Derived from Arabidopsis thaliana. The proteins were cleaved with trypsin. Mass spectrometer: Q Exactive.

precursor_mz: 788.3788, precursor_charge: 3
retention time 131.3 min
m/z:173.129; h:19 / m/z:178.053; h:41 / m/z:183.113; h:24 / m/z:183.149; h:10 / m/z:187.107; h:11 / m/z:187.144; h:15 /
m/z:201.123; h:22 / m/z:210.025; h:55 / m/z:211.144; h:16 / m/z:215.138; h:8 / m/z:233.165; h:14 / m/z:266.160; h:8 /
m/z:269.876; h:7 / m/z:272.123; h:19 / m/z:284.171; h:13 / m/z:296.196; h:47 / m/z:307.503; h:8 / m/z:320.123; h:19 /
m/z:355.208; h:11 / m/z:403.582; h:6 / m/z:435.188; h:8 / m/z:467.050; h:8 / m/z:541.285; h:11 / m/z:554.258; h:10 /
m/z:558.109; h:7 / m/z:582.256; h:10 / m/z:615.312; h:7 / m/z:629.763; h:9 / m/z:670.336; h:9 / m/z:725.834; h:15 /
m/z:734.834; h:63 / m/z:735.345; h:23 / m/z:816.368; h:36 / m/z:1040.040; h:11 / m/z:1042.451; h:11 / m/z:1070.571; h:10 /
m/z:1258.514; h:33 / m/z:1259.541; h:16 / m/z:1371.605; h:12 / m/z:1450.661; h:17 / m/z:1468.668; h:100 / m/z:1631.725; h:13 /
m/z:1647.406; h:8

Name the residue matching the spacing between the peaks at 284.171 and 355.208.
Difference 71.037, in line with alanine (A) (residue mass 71.037).

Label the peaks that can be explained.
[(284.17, "y2"), (355.21, "y3"), (541.29, "y4"), (670.34, "y5"), (1042.45, "y8"), (1258.51, "y10"), (629.76, "y10++"), (1371.61, "y11"), (1468.67, "y12"), (734.83, "y12++"), (1631.73, "y13"), (816.37, "y13++"), (201.12, "b2"), (266.16, "y2-H2O"), (1450.66, "y12-H2O"), (725.83, "y12-H2O++"), (183.11, "b2-H2O"), (296.20, "b3-H2O"), (615.31, "b6-H2O"), (173.13, "a2"), (183.15, "PL-CO internal"), (187.14, "TL-CO internal"), (211.14, "PL internal"), (215.14, "TL internal"), (272.12, "GDV internal"), (320.12, "FGD internal"), (435.19, "GDVY internal")]

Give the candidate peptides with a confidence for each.
1. VTLFGDVYPLSEDEQEWAHK - near certain, 99%

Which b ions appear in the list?
b2.

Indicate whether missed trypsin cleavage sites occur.
No.

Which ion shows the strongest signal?
The peak at m/z 1468.668 is assigned to y12, which represents the last 12 residues (PLSEDEQEWAHK), charge 1+.

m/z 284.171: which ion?
That peak, m/z 284.171, is y2: the last 2 residues (HK), charge 1+.